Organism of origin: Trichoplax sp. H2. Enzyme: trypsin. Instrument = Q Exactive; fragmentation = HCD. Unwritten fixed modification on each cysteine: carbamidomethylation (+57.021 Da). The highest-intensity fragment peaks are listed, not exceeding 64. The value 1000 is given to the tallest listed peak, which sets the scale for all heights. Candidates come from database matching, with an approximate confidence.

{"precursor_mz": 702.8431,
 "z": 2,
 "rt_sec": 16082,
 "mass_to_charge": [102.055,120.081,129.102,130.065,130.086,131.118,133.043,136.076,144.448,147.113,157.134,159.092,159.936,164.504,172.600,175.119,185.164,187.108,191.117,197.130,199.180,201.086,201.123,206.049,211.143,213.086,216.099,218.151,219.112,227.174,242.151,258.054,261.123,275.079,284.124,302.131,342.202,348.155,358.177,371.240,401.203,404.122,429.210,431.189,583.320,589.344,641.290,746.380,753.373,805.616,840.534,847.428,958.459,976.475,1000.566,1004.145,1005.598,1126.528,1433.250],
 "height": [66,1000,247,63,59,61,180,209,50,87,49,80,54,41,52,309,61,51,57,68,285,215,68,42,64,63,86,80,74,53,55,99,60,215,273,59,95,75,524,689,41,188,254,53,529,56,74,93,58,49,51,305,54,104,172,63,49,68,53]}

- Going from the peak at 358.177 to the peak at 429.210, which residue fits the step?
  The gap is 71.033, which matches alanine (A), residue mass 71.037.

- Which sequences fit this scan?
  [-17.0265]-QVFAETYPDPVR
Estimated probability: 0.99
Competing matches: n/a

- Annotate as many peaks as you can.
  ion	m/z
immonium F	120.081
y(3)	371.240
y(5)	583.320
b(3)	358.177
y(1)	175.119
y(7)	847.428
b(4)	429.210
int. AE	201.086
immonium Y	136.076
y(8)	976.475
y(6)	746.380
int. FAE	348.155
int. FA	219.112
b(6)-H2O	641.290
int. PV	197.130
immonium E	102.055
int. PD	213.086
int. YP	261.123
int. FA-CO	191.117
y(8)-H2O	958.459

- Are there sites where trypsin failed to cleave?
  No, none.

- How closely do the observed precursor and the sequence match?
  The deviation from the calculated m/z of 702.8433 is -0.3 ppm.

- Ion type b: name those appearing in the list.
  b3 and b4.

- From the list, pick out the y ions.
  y1, y3, y5, y6, y7 and y8.